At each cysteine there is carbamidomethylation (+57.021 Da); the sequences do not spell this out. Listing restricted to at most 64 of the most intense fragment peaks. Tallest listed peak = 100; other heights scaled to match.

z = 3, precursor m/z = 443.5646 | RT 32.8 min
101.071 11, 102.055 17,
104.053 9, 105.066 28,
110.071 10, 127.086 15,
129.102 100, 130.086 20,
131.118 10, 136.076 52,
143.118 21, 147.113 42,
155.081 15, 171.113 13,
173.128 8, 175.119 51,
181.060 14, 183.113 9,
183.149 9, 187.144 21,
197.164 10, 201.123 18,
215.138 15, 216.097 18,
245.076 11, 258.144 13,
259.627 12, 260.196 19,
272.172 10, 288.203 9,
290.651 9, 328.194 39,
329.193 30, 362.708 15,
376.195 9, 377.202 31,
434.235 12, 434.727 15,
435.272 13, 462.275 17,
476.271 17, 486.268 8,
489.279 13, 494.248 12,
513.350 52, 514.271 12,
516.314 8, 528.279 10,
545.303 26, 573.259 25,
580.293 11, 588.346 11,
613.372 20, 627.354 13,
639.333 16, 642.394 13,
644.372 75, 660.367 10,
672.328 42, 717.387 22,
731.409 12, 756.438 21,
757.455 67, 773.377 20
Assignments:
175.119 → y1
513.350 → y4
642.394 → y5
756.438 → y6
435.272 → y7^2+
216.097 → b2
573.259 → b5
101.071 → immonium Q
102.055 → immonium E
Proposed peptide: SQEDLNEPIKR (prob. 90%)
Modifications: none; Calculated mass: 1327.6732 Da; Error: -0.9 ppm; Intensity explained: 17%; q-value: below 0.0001; From protein: CLIP-associating protein 1 (Clasp1, Q80TV8); Location: 1193-1203; Stretches of unproven order: S1-Q2, E3-D4, P8-K10

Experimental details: Source species: Mus musculus. Sample conditions: material: whole brain; genotype: wild type (Grb2 fl/fl control). Enzyme used for proteolysis: trypsin. Which instrument and fragmentation? Q Exactive Plus and HCD.